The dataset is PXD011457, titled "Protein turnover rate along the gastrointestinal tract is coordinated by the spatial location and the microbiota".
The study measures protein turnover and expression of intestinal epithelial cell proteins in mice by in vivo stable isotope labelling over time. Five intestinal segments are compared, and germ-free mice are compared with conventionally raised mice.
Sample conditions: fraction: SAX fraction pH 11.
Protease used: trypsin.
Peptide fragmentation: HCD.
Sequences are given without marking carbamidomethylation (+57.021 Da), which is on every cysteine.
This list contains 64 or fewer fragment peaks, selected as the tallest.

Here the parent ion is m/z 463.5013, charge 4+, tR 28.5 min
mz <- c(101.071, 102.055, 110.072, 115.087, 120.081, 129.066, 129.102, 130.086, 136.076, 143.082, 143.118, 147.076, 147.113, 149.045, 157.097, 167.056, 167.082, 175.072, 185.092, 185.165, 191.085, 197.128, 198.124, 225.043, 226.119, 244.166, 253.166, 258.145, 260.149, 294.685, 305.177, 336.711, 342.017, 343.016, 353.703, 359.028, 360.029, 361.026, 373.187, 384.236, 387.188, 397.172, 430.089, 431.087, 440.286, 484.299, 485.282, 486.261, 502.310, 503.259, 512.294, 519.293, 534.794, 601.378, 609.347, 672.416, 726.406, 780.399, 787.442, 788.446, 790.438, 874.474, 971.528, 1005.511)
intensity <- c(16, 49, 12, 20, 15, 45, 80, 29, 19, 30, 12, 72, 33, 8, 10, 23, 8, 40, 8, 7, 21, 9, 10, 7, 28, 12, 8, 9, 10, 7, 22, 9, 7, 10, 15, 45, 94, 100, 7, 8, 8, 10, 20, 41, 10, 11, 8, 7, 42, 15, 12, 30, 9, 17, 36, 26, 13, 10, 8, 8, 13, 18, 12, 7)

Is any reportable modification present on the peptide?
No modification to report.

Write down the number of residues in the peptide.
Number of residues: 17.

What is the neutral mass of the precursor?
The calculation (m/z − 1.00728) × 4 returns 1849.976 Da.

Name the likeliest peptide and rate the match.
SSPQIRNPPSDAVQRAK (99%)

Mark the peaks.
101.07 (imm(Q)) | 129.10 (y1-18) | 130.09 (y1-17) | 147.08 (a2) | 147.11 (y1) | 175.07 (b2) | 336.71 (y6^2) | 384.24 (internal IRN) | 397.17 (internal PPSD) | 484.30 (y4-18) | 485.28 (y4-17) | 502.31 (y4) | 512.29 (internal QIRN) | 534.79 (y10^2) | 601.38 (y5) | 609.35 (internal PQIRN) | 672.42 (y6) | 726.41 (y13^2) | 787.44 (y7) | 788.45 (y7 iso1) | 790.44 (y14^2) | 874.47 (y8) | 971.53 (y9)